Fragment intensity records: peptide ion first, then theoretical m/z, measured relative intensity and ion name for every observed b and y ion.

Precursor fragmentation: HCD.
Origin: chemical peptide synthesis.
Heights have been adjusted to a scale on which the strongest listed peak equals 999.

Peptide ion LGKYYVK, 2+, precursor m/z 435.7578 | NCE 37
147.11 ... 999 y1
171.11 ... 148 b2
246.18 ... 673 y2
299.21 ... 118 b3
350.71 ... 58 y5++
379.22 ... 145 y6++
409.24 ... 625 y3
462.27 ... 393 b4
572.31 ... 705 y4
625.33 ... 182 b5
700.40 ... 119 y5
724.40 ... 28 b6
757.42 ... 587 y6

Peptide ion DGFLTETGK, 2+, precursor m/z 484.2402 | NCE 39
147.11 ... 264 y1
173.06 ... 193 b2
204.13 ... 487 y2
305.18 ... 999 y3
320.12 ... 136 b3
434.22 ... 232 y4
535.27 ... 793 y5
648.36 ... 434 y6
795.42 ... 52 y7
852.45 ... 52 y8

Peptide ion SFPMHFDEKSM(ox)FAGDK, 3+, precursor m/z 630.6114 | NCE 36
147.11 ... 999 y1
235.11 ... 739 b2
262.14 ... 357 y2
319.16 ... 786 y3
390.20 ... 621 y4
537.27 ... 718 y5
572.25 ... 247 y10++
645.79 ... 420 y11++
684.30 ... 126 y6
714.32 ... 925 y12++
771.33 ... 684 y7
779.84 ... 276 y13++
828.36 ... 342 y14++
899.43 ... 87 y8
1028.47 ... 75 y9
1143.50 ... 289 y10
1290.57 ... 269 y11

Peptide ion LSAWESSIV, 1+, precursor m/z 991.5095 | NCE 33
201.12 ... 408 b2
231.17 ... 218 y2
272.16 ... 379 b3
458.24 ... 620 b4
587.28 ... 999 b5
674.31 ... 238 b6
761.35 ... 148 b7

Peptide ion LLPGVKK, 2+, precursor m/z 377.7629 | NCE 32
147.11 ... 102 y1
227.18 ... 162 b2
264.68 ... 620 y5++
275.21 ... 235 y2
321.22 ... 15 y6++
374.28 ... 53 y3
431.30 ... 229 y4
528.35 ... 999 y5
641.43 ... 25 y6

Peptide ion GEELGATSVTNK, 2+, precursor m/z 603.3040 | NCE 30
147.11 ... 71 y1
187.07 ... 679 b2
261.16 ... 88 y2
316.11 ... 675 b3
362.20 ... 198 y3
389.21 ... 10 y8++
429.20 ... 80 b4
445.75 ... 27 y9++
461.27 ... 58 y4
486.22 ... 31 b5
510.27 ... 24 y10++
548.30 ... 161 y5
557.26 ... 55 b6
649.35 ... 297 y6
658.30 ... 24 b7
720.39 ... 188 y7
777.41 ... 999 y8
890.49 ... 277 y9
945.45 ... 12 b10
1019.54 ... 95 y10

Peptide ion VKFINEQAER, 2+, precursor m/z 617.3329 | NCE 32
175.12 ... 83 y1
228.17 ... 259 b2
304.16 ... 115 y2
375.20 ... 31 y3
375.24 ... 136 b3
488.32 ... 34 b4
503.26 ... 71 y4
567.80 ... 280 y9++
632.30 ... 98 y5
746.34 ... 350 y6
859.43 ... 344 y7
1006.50 ... 999 y8
1134.59 ... 15 y9

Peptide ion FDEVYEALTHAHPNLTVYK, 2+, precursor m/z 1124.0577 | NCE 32
147.11 ... 150 y1
263.10 ... 466 b2
310.18 ... 414 y2
392.15 ... 824 b3
409.24 ... 179 y3
491.21 ... 320 b4
510.29 ... 192 y4
623.38 ... 89 y5
654.28 ... 103 b5
732.90 ... 65 y13++
783.32 ... 104 b6
812.87 ... 65 b14++
834.47 ... 999 y7
854.36 ... 172 b7
869.42 ... 112 b15++
878.95 ... 177 y15++
919.94 ... 88 b16++
928.49 ... 71 y16++
967.44 ... 59 b8
969.47 ... 102 b17++
971.53 ... 375 y8
993.01 ... 91 y17++
1042.57 ... 238 y9
1051.00 ... 88 b18++
1068.49 ... 98 b9
1179.63 ... 286 y10
1205.55 ... 71 b10
1276.58 ... 275 b11
1280.67 ... 391 y11
1393.76 ... 228 y12
1413.64 ... 480 b12
1464.80 ... 257 y13
1593.84 ... 137 y14
1737.82 ... 82 b15
1756.90 ... 160 y15

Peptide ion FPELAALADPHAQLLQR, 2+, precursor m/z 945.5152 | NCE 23
175.12 ... 163 y1
558.29 ... 61 b5
629.33 ... 225 b6
728.44 ... 67 y6
742.41 ... 212 b7
813.45 ... 191 b8
823.45 ... 72 y15++
928.48 ... 934 b9
962.55 ... 999 y8
1077.58 ... 327 y9
1148.62 ... 368 y10
1261.70 ... 95 y11
1332.74 ... 66 y12
1403.78 ... 69 y13

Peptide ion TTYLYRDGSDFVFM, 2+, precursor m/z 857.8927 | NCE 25
150.06 ... 90 y1
203.10 ... 51 b2
297.13 ... 999 y2
366.17 ... 55 b3
396.20 ... 47 y3
479.25 ... 48 b4
586.76 ... 80 b10++
642.31 ... 42 b5
660.30 ... 281 b11++
709.83 ... 164 b12++
783.37 ... 64 b13++
798.41 ... 69 b6
913.44 ... 43 b7
1073.47 ... 46 y9
1172.52 ... 175 b10
1236.54 ... 70 y10
1319.59 ... 365 b11
1418.66 ... 762 b12
1512.68 ... 55 y12
1565.73 ... 48 b13

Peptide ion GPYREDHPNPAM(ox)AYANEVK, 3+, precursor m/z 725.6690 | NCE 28
147.11 ... 142 y1
246.18 ... 191 y2
375.22 ... 10 y3
428.19 ... 120 b7++
474.25 ... 10 b4
476.72 ... 45 b8++
489.27 ... 34 y4
533.74 ... 999 b9++
555.27 ... 375 y10++
560.30 ... 47 y5
582.27 ... 77 b10++
603.29 ... 31 b5
612.29 ... 13 y11++
617.78 ... 198 b11++
660.82 ... 637 y12++
691.30 ... 105 b12++
718.32 ... 147 b6
723.37 ... 57 y6
726.82 ... 141 b13++
729.35 ... 27 y13++
786.86 ... 27 y14++
794.40 ... 108 y7
808.35 ... 80 b14++
843.87 ... 60 b15++
855.37 ... 793 b7
900.89 ... 78 b16++
941.44 ... 128 y8
952.43 ... 12 b8
965.41 ... 357 b17++
1012.48 ... 49 y9
1014.95 ... 109 b18++
1066.47 ... 160 b9
1109.53 ... 404 y10
1223.57 ... 15 y11
1234.56 ... 14 b11
1320.63 ... 28 y12

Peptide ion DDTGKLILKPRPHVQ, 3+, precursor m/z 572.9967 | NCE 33
147.08 ... 999 y1
231.06 ... 391 b2
246.14 ... 335 y2
332.11 ... 74 b3
367.21 ... 214 y6++
383.20 ... 13 y3
389.13 ... 33 b4
431.26 ... 94 y7++
480.26 ... 64 y4
487.80 ... 59 y8++
517.23 ... 61 b5
541.32 ... 11 b10++
544.34 ... 97 y9++
600.88 ... 206 y10++
619.37 ... 25 b11++
630.31 ... 151 b6
636.36 ... 23 y5
664.93 ... 53 y11++
693.44 ... 184 y12++
733.41 ... 611 y6
736.42 ... 301 b13++
743.39 ... 124 b7
743.96 ... 126 y13++
785.96 ... 131 b14++
801.48 ... 15 y14++
856.48 ... 59 b8
861.51 ... 81 y7
974.59 ... 73 y8
984.57 ... 9 b9
1087.67 ... 21 y9
1200.76 ... 4 y10